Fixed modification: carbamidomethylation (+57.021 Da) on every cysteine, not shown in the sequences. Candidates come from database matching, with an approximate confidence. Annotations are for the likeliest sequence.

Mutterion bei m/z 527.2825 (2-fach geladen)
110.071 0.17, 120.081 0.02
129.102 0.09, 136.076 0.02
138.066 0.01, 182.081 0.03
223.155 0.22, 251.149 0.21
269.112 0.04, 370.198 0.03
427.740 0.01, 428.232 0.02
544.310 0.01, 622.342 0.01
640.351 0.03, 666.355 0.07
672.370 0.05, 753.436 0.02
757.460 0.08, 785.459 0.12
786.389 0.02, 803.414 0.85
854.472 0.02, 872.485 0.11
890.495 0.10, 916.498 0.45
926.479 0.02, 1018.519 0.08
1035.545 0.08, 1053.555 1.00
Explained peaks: y1+ at 182.081, y2+ at 269.112, y6+ at 666.355, y7+ at 803.414, y8+ at 916.498, b2+ at 251.149, b4+ at 544.310, b6+ at 672.370, b8+ at 872.485, y7-NH3+ at 786.389, b3-H2O+ at 370.198, b8-H2O+ at 854.472, b8-H2O++ at 427.740, b8-NH3++ at 428.232, a2+ at 223.155, prec+ at 1053.555, immonium H at 110.071, immonium Y at 136.076
Shortlist:
1. HLHRAGLSY - 0.99
PTMs: none
Elemental formula: C47H72N16O12
Theoretical neutral mass: 1052.5516 Da
Matched intensity: 83%
Cleavages seen: 7 of 8
Source protein: Zinc finger protein 644 (ZNF644, Q9H582)
Residues whose order the peaks leave open: A5-G6

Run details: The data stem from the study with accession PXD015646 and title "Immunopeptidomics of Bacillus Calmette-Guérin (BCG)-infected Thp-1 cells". Experimental condition: organism: Homo sapiens infected with Mycobacterium bovis BCG; strain: THP-1; material: macrophage-like cells (PMA-differentiated); treatment: infection with BCG-GFP; extract: HLA class I-bound peptides (W6/32 immunoprecipitation); fraction: pooled even HPLC fractions. These are peptides measured without any protease digest. These spectra were measured on Orbitrap Fusion Lumos.